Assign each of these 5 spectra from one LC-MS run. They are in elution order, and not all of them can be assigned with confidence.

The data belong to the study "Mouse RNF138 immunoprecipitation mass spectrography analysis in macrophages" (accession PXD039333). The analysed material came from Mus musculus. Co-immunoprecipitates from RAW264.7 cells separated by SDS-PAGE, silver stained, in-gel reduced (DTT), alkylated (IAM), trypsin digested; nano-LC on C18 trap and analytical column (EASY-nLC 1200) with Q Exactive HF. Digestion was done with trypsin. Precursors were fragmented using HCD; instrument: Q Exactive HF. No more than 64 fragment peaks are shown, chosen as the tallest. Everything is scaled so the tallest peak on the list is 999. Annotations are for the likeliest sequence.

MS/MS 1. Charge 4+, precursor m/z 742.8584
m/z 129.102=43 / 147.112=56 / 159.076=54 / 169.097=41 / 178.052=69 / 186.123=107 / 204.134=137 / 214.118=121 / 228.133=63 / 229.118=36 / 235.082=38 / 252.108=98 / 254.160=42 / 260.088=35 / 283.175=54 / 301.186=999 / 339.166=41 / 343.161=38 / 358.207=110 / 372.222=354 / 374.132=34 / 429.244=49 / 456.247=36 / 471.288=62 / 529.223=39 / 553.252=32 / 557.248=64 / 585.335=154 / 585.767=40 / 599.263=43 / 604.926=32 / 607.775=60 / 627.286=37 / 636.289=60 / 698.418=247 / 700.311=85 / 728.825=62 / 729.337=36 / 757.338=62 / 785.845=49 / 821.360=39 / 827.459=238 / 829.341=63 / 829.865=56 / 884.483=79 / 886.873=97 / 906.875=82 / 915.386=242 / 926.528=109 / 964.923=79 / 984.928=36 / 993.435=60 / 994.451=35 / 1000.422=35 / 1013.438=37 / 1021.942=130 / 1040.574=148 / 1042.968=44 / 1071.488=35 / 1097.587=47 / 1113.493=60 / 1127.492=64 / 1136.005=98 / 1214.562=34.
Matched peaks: y3 (301.186), y4 (372.222), y7 (698.418), b16++ (915.386), y8 (827.459), y6 (585.335), y10 (1040.574), y2 (204.134), b18++ (1021.942), VN internal (214.118), y9 (926.528), y2-H2O (186.123), b2 (252.108), b20++ (1136.005), b12++ (700.311), b16-NH3++ (906.875), b17++ (964.923), b20-NH3++ (1127.492), b9++ (557.248), IN internal (228.133), b13++ (757.338), y5 (471.288), b10++ (607.775), b11++ (636.289), b9 (1113.493), y1 (147.112), TG internal (159.076), y3-H2O (283.175), y1-H2O (129.102), b10-NH3++ (599.263), AP internal (169.097), b2-NH3 (235.082), NVE internal (343.161), b11-H2O++ (627.286), b18-NH3++ (1013.438), VE internal (229.118), NVEI internal (456.247), b19++ (1071.488), b8 (1000.422), b15+++ (553.252)
Proposed peptide: NHKEEM[Oxidation]SQLTGQNSGD[Carbamidomethyl]VNVEINVAPGK
How sure: likely
Alternatives: -
Observed mass: 2967.404 Da

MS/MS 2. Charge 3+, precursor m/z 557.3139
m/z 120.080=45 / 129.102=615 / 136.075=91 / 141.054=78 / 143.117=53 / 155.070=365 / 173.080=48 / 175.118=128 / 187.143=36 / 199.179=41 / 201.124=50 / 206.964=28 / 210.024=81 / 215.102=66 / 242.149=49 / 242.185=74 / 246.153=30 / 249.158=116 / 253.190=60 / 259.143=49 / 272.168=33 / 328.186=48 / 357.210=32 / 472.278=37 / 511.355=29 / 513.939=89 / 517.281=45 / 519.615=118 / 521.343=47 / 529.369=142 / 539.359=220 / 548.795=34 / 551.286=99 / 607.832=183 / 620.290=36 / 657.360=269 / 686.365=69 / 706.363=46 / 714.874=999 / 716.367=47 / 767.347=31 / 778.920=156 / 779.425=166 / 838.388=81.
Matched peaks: y11++ (714.874), y10++ (657.360), y9++ (607.832), y12++ isotope (779.425), y12++ (778.920), y1 (175.118), y12+++ (519.615), y8++ (551.286), b2 (242.185), DV internal (215.102), LQ internal (242.149), y3++ (259.143), DVL internal (328.186), y11-NH3++ (706.363), y3 (517.281), b3 (357.210)
Proposed peptide: LKDVLLQVEDE[Carbamidomethyl]RR
How sure: likely
Alternatives: -
Observed mass: 1668.920 Da

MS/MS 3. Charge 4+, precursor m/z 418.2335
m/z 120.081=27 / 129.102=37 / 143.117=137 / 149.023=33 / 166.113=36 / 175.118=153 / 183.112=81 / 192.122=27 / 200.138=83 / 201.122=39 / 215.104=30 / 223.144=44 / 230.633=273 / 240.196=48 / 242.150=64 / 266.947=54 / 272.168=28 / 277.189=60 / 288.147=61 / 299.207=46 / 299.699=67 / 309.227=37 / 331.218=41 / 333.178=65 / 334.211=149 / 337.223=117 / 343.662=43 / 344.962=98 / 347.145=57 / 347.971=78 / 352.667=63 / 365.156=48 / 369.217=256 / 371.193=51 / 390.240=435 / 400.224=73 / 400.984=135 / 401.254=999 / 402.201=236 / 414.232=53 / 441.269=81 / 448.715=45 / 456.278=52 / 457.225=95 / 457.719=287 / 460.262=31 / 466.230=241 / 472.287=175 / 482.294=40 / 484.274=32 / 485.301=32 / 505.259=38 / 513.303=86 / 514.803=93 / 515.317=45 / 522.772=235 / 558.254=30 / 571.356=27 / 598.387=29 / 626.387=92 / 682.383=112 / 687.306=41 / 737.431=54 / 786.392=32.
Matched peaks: y7-NH3++ (457.719), y3++ (230.633), y7++ (466.230), y6++ (402.201), y8++ (522.772), y1 (175.118), a1 (143.117), y7-H2O++ (457.225), b5 (626.387), b4 (513.303), DVLL internal (441.269), y5++ (352.667), y4++ (288.147), b3 (414.232), KDVL internal (456.278), b2 (299.207), y5-H2O++ (343.662), y2 (331.218), y5-NH3 (687.306), y2++ (166.113), y3 (460.262), y4-NH3 (558.254), a5 (598.387)
Proposed peptide: [Carbamidomethyl]-LKDVLLQVEDERR
How sure: long shot
Alternatives: -
Observed mass: 1668.905 Da

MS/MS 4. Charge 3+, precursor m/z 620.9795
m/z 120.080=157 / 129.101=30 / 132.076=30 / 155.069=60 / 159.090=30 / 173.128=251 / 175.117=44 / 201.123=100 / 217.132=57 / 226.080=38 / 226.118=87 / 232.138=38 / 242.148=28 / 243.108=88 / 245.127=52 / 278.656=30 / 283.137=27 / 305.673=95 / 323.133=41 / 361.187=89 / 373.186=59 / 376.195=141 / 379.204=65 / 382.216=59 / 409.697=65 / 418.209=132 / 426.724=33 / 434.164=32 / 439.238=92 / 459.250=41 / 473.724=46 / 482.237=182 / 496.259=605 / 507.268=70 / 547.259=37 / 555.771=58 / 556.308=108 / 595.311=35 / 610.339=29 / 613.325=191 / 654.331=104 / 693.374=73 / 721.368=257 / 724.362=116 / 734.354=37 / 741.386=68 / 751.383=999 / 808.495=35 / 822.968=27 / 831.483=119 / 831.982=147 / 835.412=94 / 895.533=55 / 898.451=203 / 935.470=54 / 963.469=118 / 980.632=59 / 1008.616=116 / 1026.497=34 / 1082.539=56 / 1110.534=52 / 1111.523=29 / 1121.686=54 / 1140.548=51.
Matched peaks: y6 (751.383), b5 (496.259), b7 (721.368), y7 (898.451), b9++ (482.237), F immonium (120.080), y6++ (376.195), b8++ (418.209), b9 (963.469), y5 (654.331), b8 (835.412), b4 (439.238), b7++ (361.187), QN internal (243.108), PQ internal (226.118), a7 (693.374), y4 (507.268), y3 (379.204), b8-NH3++ (409.697), b3 (382.216), QFP internal (373.186), b10++ (555.771), FP-CO internal (217.132), a10 (1082.539), a9 (935.470), FP internal (245.127), b10 (1110.534), y9 (1140.548), b9-NH3++ (473.724), y1 (175.117), y2 (232.138), b10-NH3++ (547.259), y6-NH3 (734.354), GPQ internal (283.137)
Proposed peptide: [Carbamidomethyl]-RPAGGPQNQFPFQFGR
How sure: likely
Alternatives: -
Observed mass: 1859.917 Da

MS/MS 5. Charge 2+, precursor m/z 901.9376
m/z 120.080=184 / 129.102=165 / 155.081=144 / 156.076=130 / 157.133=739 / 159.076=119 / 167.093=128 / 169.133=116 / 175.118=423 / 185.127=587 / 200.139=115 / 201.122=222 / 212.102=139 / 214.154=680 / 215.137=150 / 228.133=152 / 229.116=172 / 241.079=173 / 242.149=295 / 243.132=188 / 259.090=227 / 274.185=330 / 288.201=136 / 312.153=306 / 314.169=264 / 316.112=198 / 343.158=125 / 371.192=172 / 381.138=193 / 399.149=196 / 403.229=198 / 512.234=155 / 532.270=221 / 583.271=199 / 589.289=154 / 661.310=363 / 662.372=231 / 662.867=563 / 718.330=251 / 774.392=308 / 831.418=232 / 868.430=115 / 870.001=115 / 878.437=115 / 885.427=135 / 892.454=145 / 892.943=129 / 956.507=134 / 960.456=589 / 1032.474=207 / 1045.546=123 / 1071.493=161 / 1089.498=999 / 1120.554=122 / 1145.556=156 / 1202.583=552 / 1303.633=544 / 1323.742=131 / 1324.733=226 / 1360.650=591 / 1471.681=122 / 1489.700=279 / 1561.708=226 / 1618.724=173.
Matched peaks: y8 (1089.498), a2 (157.133), y11 (1360.650), y7 (960.456), b2 (185.127), y9 (1202.583), y10 (1303.633), y1 (175.118), y5 (661.310), y2 (274.185), y6 (774.392), y12 (1489.700), b3 (314.169), EE internal (259.090), EV-CO internal (201.122), y4 (532.270), b6-H2O (583.271), EE[Carbamidomethyl] internal (316.112), y3 (403.229), IE internal (243.132), EE-H2O internal (241.079), y13 (1618.724), EV internal (229.116), y8-H2O (1071.493), TL internal (215.137), y12-H2O (1471.681), GT internal (159.076)
Proposed peptide: AIEEGTLEE[Carbamidomethyl]IEEEVR
How sure: long shot
Alternatives: AIEEGTLEEIE[Carbamidomethyl]EEVR, long shot; AIEEGTLEEIEE[Carbamidomethyl]EVR, long shot
Observed mass: 1801.861 Da